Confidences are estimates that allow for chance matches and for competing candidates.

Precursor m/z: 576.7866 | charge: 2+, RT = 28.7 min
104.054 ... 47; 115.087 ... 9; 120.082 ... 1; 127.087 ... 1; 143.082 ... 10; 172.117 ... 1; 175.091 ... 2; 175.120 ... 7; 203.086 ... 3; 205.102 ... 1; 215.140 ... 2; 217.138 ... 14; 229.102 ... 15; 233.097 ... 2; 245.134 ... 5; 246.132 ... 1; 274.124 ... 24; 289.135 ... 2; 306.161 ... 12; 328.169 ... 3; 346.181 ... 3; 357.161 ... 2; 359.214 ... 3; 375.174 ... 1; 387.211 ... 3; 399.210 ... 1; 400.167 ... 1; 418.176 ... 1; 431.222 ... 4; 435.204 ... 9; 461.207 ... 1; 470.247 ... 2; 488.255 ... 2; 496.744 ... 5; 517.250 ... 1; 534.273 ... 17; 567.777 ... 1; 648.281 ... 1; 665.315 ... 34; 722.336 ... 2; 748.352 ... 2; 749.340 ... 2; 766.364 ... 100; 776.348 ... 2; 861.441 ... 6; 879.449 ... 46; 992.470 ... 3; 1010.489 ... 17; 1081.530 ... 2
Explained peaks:
* 175.120 = y1
* 306.161 = y2
* 435.204 = y3
* 534.273 = y4
* 665.315 = y5
* 766.364 = y6
* 879.449 = y7
* 1010.489 = y8
* 1081.530 = y9
* 143.082 = b2
* 274.124 = b3
* 387.211 = b4
* 488.255 = b5
* 289.135 = y2-NH3
* 418.176 = y3-NH3
* 517.250 = y4-NH3
* 748.352 = y6-H2O
* 749.340 = y6-NH3
* 375.174 = y6-NH3++
* 861.441 = y7-H2O
* 431.222 = y7-H2O++
* 992.470 = y8-H2O
* 496.744 = y8-H2O++
* 470.247 = b5-H2O
* 115.087 = a2
* 246.132 = a3
* 359.214 = a4
* 567.777 = p-H2O++
* 175.091 = int. AM-CO
* 203.086 = int. AM
* 205.102 = int. TM-CO
* 215.140 = int. LT
* 217.138 = int. ML-CO
* 233.097 = int. TM
* 245.134 = int. ML
* 328.169 = int. MLT-H2O
* 346.181 = int. MLT
* 461.207 = int. TMVE
* 104.054 = imm(M)
Best match: AAMLTMVEMR - 99%
Chemical formula: C47H85N13O14S3 | Calculated monoisotopic mass: 1151.5501 Da | Precursor mass error: +7.4 ppm | Intensity explained: 93% | Cleavages seen: 9 of 9 | From protein: Chemotaxis protein (C3Y92_12585, A0A4P6HLF4) | Protein positions: 59-68 | Precursor neutral mass: 1151.559 Da

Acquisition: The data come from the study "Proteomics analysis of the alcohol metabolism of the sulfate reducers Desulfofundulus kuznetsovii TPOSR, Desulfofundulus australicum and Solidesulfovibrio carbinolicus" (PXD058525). Mid-exponential cells pelleted, sonicated, reduced (DTT), urea-denatured, acrylamide-alkylated, protein aggregation capture on magnetic beads, on-bead trypsin digestion, C8 cleanup; label-free nLC-MS/MS on Orbitrap Exploris 480. Sample details: material: cells; genotype: wild type; treatment: electron donor: ethanol; dose: 20 mM; medium: sulfate basal medium with cobalt and vitamin B12; time: mid-exponential phase. Cleavage enzyme: trypsin. Precursors were fragmented using HCD; instrument: Orbitrap Exploris 480.